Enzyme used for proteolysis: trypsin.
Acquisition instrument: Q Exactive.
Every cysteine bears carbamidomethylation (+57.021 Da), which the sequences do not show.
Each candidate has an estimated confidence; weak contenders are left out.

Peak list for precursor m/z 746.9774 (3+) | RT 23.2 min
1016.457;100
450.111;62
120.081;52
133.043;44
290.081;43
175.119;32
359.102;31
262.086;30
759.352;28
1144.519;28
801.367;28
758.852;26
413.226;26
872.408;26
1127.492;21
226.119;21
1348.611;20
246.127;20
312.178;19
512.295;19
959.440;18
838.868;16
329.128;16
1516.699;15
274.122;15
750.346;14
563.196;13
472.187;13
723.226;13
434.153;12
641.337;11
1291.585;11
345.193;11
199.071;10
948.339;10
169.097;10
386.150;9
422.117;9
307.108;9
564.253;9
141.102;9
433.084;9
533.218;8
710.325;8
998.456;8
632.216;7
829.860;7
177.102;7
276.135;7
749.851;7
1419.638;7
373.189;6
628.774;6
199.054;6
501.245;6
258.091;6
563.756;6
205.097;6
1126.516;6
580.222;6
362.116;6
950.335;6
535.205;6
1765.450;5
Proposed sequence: CECICPAGFQGSACEVTHR
Match confidence: 0.99
Also possible: none
PTMs: only the fixed ones; Formula: C89H139N29O31S4; Monoisotopic mass: 2237.9075 Da; Precursor error: +1.3 ppm; Stretches of unproven order: C1-E2
Peaks accounted for: 120.081 immonium F, 133.043 a1, 141.102 PA-28 internal, 169.097 PA internal, 175.119 y1, 177.102 GF-28 internal, 205.097 GF internal, 226.119 PAG internal, 246.127 CI-28 internal, 258.091 CP internal, 262.086 a2, 274.122 CI internal, 276.135 FQ internal, 290.081 b2, 312.178 y2, 329.128 CPA internal, 373.189 PAGF internal, 386.150 CPAG internal, 413.226 y3, 422.117 a3, 434.153 CIC internal, 450.111 b3, 501.245 PAGFQ internal, 512.295 y4, 535.205 a4, 563.196 b4, 563.756 y10-18(2+), 564.253 y10-17(2+), 641.337 y5, 710.325 y13(2+), 723.226 b5, 749.851 y14-18(2+), 750.346 y14-17(2+), 758.852 y14(2+), 759.352 y14(2+) 13C, 801.367 y6, 829.860 y15-18(2+), 838.868 y15(2+), 872.408 y7, 948.339 b8, 959.440 y8, 998.456 y9-18, 1016.457 y9, 1126.516 y10-18, 1127.492 y10-17, 1144.519 y10, 1291.585 y11, 1348.611 y12, 1419.638 y13, 1516.699 y14